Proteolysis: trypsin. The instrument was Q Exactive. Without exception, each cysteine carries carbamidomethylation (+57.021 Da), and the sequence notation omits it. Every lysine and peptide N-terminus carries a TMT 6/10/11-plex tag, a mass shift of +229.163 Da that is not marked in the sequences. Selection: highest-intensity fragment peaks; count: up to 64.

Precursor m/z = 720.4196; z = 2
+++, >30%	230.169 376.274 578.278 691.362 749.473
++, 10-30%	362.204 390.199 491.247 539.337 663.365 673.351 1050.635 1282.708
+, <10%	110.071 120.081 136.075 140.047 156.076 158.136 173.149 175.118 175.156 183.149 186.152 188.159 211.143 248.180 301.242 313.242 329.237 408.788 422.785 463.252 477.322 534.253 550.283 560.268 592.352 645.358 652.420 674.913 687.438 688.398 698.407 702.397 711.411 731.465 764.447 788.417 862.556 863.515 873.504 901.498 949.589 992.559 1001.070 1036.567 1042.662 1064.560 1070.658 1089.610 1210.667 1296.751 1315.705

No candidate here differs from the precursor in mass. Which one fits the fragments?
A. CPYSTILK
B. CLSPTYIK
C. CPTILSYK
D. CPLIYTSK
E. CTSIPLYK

E - CTSIPLYK. b and y ion matches: 4 for A, 6 for B, 6 for C, 4 for D and 14 for E.

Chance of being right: 99%
Peak assignments:
mz,ion
749.473,y4
230.169,whole tag
578.278,b3
691.362,b4
376.274,y1
539.337,y2
390.199,b1
663.365,a4
362.204,a1
1050.635,y7
491.247,b2
673.351,b4-H2O
901.498,b6
560.268,b3-H2O
862.556,y5
949.589,y6
550.283,a3
1064.560,b7
711.411,precursor-H2O++
652.420,y3
136.075,imm Y
463.252,a2
211.143,internal IP
788.417,b5
873.504,a6
183.149,internal IP-CO
1036.567,a7
731.465,y4-H2O